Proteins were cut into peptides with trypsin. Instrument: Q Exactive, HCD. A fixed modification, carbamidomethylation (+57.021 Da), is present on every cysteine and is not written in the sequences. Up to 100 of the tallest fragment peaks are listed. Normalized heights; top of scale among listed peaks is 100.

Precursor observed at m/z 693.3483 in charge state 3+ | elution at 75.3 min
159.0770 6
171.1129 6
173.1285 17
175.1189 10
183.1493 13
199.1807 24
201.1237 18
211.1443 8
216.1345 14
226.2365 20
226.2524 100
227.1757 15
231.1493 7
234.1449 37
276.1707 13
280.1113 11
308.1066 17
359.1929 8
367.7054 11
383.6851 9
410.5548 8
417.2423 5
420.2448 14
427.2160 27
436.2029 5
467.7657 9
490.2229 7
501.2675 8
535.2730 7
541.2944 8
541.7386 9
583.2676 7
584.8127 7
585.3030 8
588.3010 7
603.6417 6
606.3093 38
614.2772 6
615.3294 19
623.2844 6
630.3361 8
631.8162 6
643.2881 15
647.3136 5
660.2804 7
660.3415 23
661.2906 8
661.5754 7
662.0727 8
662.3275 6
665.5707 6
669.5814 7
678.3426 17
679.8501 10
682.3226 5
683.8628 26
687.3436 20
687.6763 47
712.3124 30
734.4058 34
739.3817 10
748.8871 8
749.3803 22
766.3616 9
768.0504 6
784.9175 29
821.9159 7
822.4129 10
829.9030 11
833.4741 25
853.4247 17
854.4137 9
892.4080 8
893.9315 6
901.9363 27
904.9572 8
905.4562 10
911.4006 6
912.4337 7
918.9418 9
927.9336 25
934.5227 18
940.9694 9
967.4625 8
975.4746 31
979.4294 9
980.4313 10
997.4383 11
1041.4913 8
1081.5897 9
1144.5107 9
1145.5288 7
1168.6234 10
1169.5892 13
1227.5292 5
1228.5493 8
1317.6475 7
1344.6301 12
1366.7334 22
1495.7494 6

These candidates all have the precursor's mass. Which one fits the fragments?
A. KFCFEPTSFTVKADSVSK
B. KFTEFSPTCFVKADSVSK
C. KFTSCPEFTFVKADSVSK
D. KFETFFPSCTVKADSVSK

The peptide is KFCFEPTSFTVKADSVSK (A).

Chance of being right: 0.99
Identified fragments: 173.1285 -> int(TV-CO) | 201.1237 -> int(TV) | 216.1345 -> y2-H2O | 234.1449 -> y2 | 276.1707 -> b2 | 280.1113 -> int(FC-CO) | 308.1066 -> int(FC) | 359.1929 -> y7-NH3++ | 367.7054 -> y7++ | 417.2423 -> y8++ | 420.2448 -> y4 | 436.2029 -> b3 | 467.7657 -> y9++ | 490.2229 -> b8-H2O++ | 535.2730 -> y5 | 541.2944 -> y10++ | 583.2676 -> b4 | 584.8127 -> y11++ | 588.3010 -> y6-H2O | 606.3093 -> y6 | 614.2772 -> b10-H2O++ | 623.2844 -> b10++ | 683.8628 -> y13++ | 687.3436 -> precursor-H2O+++ | 687.6763 -> precursor-NH3+++ | 712.3124 -> b5 | 734.4058 -> y7 | 739.3817 -> y14-H2O++ | 821.9159 -> y15++ | 822.4129 -> y15++ 13C | 829.9030 -> b14++ | 833.4741 -> y8 | 892.4080 -> b7-H2O | 901.9363 -> y16++ | 934.5227 -> y9 | 975.4746 -> y17++ | 979.4294 -> b8-H2O | 980.4313 -> b8-NH3 | 997.4383 -> b8 | 1081.5897 -> y10 | 1144.5107 -> b9 | 1168.6234 -> y11 | 1228.5493 -> b10-NH3 | 1344.6301 -> b11 | 1366.7334 -> y13 | 1495.7494 -> y14